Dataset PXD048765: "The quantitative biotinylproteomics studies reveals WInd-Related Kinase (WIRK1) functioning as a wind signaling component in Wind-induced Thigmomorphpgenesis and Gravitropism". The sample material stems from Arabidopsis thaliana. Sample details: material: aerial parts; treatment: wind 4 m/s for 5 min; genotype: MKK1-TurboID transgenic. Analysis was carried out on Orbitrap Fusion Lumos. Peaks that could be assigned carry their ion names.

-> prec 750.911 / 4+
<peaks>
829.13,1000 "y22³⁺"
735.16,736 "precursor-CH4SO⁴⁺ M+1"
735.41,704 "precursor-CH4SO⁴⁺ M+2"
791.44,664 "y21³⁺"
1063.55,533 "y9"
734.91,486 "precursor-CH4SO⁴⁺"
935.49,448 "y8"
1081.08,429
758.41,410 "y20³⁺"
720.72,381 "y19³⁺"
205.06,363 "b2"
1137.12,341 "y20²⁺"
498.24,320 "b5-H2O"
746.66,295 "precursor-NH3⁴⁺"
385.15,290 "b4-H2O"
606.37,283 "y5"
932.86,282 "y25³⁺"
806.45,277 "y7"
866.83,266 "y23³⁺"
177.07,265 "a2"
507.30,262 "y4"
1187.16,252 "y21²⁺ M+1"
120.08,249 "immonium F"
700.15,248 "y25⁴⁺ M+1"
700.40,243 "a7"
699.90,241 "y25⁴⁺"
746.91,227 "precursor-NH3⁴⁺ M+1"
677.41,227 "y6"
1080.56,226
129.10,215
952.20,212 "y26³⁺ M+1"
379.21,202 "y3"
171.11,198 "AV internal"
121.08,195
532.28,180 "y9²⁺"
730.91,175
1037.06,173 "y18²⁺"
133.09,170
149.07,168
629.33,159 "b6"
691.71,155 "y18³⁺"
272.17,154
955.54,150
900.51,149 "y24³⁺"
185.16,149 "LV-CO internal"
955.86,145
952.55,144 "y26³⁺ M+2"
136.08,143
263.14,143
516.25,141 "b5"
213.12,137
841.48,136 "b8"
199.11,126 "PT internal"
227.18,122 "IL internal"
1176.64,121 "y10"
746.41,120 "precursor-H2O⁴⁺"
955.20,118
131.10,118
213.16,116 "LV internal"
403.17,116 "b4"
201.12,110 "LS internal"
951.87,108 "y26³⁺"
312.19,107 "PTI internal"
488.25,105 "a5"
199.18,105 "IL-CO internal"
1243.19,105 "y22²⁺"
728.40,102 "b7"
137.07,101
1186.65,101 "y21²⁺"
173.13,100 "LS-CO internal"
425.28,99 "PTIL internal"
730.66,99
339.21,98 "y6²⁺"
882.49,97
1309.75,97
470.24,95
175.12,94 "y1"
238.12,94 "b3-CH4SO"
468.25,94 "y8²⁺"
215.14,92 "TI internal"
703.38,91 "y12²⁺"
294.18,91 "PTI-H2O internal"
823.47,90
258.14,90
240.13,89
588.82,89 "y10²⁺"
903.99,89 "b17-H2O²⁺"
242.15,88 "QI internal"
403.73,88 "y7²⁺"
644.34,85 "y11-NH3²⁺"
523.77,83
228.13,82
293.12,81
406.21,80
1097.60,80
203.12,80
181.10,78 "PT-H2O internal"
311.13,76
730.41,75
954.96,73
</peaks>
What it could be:
#1 M[Oxidation]GPTILVLSPTRELATQIQEEAVKFGR | high, 99%
Mods: oxidation on M1
Monoisotopic mass: 2999.6114 Da
Share of listed intensity explained: 79%
Precursor neutral mass: 2999.615 Da
Stretches of unproven order: P10-A15, T16-Q17, F25-G26